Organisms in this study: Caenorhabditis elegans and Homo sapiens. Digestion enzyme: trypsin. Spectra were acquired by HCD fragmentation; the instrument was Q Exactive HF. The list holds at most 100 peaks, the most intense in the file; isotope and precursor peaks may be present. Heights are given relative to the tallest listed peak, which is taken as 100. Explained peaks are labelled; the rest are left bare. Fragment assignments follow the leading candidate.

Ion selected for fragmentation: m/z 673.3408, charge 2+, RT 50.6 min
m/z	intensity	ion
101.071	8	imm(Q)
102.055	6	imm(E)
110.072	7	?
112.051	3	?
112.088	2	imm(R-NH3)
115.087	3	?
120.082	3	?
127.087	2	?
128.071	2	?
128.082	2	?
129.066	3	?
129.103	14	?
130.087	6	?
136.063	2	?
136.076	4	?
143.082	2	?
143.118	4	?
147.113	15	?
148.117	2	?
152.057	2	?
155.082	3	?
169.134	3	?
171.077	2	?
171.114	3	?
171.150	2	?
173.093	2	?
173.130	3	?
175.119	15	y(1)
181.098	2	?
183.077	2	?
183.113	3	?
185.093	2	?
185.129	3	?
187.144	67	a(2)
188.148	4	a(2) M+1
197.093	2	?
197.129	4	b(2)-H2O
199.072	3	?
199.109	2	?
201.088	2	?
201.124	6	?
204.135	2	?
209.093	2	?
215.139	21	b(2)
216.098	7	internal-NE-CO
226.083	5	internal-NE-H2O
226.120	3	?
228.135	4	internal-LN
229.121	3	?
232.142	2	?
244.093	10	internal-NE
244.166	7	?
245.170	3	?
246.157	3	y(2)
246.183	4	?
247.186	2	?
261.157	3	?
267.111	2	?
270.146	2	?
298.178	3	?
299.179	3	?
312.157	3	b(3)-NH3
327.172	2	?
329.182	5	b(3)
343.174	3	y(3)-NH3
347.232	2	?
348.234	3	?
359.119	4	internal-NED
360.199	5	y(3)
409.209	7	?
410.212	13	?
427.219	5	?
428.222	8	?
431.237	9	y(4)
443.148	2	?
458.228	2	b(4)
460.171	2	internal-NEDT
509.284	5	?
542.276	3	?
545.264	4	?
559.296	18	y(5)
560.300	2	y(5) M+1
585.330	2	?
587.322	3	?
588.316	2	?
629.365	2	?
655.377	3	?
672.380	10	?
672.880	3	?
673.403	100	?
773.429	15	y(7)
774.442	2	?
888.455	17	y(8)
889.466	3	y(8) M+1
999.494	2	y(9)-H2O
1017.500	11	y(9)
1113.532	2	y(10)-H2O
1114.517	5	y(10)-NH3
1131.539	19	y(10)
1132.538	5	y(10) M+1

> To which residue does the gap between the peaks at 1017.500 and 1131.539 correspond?
Here the gap is 114.039, a match for asparagine (N) with its residue mass of 114.043.

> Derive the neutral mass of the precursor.
A neutral mass of 1344.667 Da follows from (m/z − 1.00728) × 2.

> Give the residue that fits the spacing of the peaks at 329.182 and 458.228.
The difference is 129.046, which corresponds to glutamate (E), residue mass 129.043.

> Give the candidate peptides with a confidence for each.
TLNEDTIQANAR, very high

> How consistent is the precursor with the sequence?
The m/z calculates to 673.3390, so the error is +2.7 ppm.

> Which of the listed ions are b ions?
b2, b3 and b4.

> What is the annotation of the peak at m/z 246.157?
You are looking at y(2) at m/z 246.157, which corresponds to the last 2 residues (AR), charge 1+.